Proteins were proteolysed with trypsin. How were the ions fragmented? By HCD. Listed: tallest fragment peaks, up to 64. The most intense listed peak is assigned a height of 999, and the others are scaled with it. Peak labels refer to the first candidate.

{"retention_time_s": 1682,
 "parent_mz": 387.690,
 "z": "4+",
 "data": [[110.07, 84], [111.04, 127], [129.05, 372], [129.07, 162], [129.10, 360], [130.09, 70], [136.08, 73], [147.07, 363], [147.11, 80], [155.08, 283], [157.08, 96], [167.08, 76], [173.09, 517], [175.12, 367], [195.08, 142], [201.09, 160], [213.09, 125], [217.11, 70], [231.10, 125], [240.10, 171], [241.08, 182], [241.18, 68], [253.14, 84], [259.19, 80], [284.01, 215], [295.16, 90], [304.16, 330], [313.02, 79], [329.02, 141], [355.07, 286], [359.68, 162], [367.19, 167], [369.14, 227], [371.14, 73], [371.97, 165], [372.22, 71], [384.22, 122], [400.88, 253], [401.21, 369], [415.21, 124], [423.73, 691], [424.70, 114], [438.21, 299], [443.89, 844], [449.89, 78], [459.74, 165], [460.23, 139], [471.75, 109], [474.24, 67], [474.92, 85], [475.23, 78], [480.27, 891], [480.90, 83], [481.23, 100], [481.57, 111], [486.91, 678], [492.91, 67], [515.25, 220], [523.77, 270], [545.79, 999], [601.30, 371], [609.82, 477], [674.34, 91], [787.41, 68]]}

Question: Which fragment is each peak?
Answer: 175.12 y1, 304.16 y2, 217.11 y3^2+, 295.16 y4^2+, 359.68 y5^2+, 423.73 y6^2+, 480.27 y7^2+, 545.79 y8^2+, 609.82 y9^2+, 674.34 y10^2+, 449.89 y10^3+, 492.91 y11^3+, 201.09 b2, 415.21 y6-NH3^2+, 471.75 y7-NH3^2+, 601.30 y9-NH3^2+, 173.09 a2

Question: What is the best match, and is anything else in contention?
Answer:
1) AEEQMLKEREER (90%)

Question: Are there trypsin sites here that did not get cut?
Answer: n = 2; after K7 and R9.

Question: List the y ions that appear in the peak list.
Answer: y1, y2, y3, y4, y5, y6, y7, y8, y9, y10 and y11.